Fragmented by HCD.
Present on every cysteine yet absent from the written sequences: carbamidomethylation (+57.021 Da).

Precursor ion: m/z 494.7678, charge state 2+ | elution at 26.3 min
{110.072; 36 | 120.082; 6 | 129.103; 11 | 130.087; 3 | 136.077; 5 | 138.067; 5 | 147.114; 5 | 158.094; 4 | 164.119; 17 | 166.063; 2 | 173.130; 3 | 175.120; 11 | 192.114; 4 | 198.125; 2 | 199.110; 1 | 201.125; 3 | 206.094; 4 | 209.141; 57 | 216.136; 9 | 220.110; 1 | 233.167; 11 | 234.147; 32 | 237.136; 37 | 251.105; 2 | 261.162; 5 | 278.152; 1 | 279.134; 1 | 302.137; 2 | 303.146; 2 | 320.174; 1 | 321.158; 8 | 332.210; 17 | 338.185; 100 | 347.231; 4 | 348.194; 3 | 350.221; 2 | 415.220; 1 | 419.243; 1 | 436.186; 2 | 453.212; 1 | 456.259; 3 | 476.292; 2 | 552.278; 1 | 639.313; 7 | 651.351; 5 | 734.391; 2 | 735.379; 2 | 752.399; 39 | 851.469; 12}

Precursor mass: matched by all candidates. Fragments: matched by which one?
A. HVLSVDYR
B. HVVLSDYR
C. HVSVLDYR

Option A. Count of matched b and y ions: 10 for A, 7 for B and 7 for C.

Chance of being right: 0.99
Annotated peaks:
ion	m/z
y1	175.12
y2	338.19
y3	453.21
y4	552.28
y5	639.31
y6	752.40
y7	851.47
b2	237.14
b3	350.22
b6	651.35
y1-NH3	158.09
y2-H2O	320.17
y2-NH3	321.16
y3-NH3	436.19
y6-H2O	734.39
y6-NH3	735.38
b3-H2O	332.21
b4-H2O	419.24
a2	209.14
LS-CO internal	173.13
LS internal	201.13
SVD internal	302.14
LSVD internal	415.22
Imm-H	110.07
Imm-Y	136.08